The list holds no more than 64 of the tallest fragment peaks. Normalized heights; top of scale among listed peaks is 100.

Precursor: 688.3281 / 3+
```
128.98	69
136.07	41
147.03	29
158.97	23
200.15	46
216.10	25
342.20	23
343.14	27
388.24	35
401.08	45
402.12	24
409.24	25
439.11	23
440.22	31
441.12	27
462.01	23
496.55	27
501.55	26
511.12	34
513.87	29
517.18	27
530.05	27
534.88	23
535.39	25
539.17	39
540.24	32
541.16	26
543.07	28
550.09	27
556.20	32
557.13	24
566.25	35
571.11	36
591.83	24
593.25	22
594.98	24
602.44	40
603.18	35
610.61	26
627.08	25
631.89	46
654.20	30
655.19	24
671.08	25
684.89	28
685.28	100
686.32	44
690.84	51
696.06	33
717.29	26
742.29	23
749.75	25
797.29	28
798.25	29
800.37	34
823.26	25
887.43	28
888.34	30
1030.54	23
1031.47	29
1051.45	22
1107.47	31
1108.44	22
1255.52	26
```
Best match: GAAENIASNQGYSDPAEAAVK 99%
Mods: none
Precursor error: +1.0 ppm
Explained intensity: 30%
Backbone bonds with an ion: 10 of 20
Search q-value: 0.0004
Organism: Trichodesmium erythraeum
Measured neutral mass: 2061.962 Da
Residues the ladder does not order: G1-A2, E4-I6, A7-Q10, G11-Y12, P15-A16, A18-V20
Explained peaks:
128.98,b2
136.07,immonium Y
147.03,y1
200.15,b3
343.14,y7^2
388.24,y4
517.18,y5
539.17,b6-NH3
556.20,b6
685.28,y7
686.32,y7 13C
800.37,y8
887.43,y9
1107.47,y11
1108.44,y11 13C

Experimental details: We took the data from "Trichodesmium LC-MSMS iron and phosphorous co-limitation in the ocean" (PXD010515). Taxonomy: Trichodesmium erythraeum IMS101. Experimental condition: strain: IMS101. Protease for the digest: trypsin. Mass spectrometer used: Orbitrap Fusion. MS2 resolution: low (0.5 m/z tolerance).